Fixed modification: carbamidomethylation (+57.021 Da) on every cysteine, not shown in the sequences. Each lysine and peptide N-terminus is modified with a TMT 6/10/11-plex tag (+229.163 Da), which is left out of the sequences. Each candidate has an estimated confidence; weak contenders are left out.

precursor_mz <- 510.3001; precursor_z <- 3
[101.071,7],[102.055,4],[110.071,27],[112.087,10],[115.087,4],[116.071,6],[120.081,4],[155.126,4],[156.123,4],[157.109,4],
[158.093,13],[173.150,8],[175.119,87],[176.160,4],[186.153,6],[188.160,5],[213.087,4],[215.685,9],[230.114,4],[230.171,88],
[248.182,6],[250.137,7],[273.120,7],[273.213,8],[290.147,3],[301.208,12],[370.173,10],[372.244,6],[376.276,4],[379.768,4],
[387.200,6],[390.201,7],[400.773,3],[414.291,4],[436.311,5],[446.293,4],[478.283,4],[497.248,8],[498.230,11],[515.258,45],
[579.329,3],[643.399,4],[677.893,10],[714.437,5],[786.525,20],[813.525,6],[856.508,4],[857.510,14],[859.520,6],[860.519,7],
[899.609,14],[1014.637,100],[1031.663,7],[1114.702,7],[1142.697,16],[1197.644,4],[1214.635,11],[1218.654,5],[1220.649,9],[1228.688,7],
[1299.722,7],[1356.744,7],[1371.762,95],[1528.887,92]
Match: AAGKLDQPDR (confidence 99%)
Modified residues: only the fixed ones; Error: +0.6 ppm; Share of listed intensity explained: 66%; Bonds covered: 8 of 9; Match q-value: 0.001; Protein: General transcription factor 3C polypeptide 1 (GTF3C1, Q12789); Location: 1532-1541; Neutral mass: 1527.878 Da; Residues the ladder does not order: G3-K4
Annotated peaks: Imm-Q (101.071), Imm-R-NH3 (112.087), y1-H2O (157.109), y1-NH3 (158.093), y1 (175.119), int(PD) (213.087), tag ion (230.171), y2-NH3 (273.120), a1 (273.213), y2 (290.147), b1 (301.208), y3-NH3 (370.173), b2 (372.244), y3 (387.200), y4-H2O (497.248), y4-NH3 (498.230), y4 (515.258), y8 2+ (579.329), int(GKLD) (643.399), b9 2+ (677.893), int(KLDQ) (714.437), b4 (786.525), b5 (899.609), b6 (1014.637), a7 (1114.702), b7 (1142.697), y9 (1228.688), prec (1528.887)

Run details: Origin (species): Homo sapiens. Recorded for this sample: strain: iPSC line with NKX2-1 GFP and SFTPC tdTomato reporters; material: iPSC-derived alveolar epithelial type 2 cells; genotype: doxycycline-inducible KRAS G12D in AAVS1; extract: whole proteome; tmt mix: doxycycline vs vehicle. Proteins were digested with trypsin. Acquired on Q Exactive HF-X. These are deconvoluted peaks, so an ion of higher charge, the precursor included, can appear at its 1+ m/z.